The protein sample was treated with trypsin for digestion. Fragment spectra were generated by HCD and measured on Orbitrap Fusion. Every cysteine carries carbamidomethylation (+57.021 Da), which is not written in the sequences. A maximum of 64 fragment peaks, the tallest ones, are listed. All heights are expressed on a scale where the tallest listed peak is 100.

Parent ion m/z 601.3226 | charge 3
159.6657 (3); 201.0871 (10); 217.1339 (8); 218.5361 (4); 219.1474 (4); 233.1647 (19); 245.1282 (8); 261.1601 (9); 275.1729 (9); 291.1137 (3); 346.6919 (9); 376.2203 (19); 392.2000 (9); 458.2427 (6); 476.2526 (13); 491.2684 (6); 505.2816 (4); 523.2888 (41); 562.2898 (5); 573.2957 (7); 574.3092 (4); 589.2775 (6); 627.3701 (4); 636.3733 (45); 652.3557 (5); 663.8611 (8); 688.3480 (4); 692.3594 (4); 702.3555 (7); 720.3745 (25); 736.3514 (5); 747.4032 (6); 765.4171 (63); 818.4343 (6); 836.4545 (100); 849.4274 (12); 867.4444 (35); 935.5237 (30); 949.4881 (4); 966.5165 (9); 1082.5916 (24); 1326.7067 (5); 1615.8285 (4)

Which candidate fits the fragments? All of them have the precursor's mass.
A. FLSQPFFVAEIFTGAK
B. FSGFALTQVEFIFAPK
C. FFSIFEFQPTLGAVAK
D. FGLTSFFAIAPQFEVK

Candidate A. Matched fragment ions of the b and y series: 15 for A, 0 for B, 0 for C and 3 for D.

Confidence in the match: 99%
What each peak is: internal AE (201.0871), internal PF-CO (217.1339), a2 (233.1647), internal PF (245.1282), b2 (261.1601), y3 (275.1729), y4 (376.2203), internal PFF (392.2000), b4-H2O (458.2427), b4 (476.2526), internal PFFV (491.2684), y5-H2O (505.2816), y5 (523.2888), y6 (636.3733), y12++ (663.8611), b6 (720.3745), y7-H2O (747.4032), y7 (765.4171), y8 (836.4545), b7-H2O (849.4274), b7 (867.4444), y9 (935.5237), b8-NH3 (949.4881), b8 (966.5165), y10 (1082.5916), y12 (1326.7067)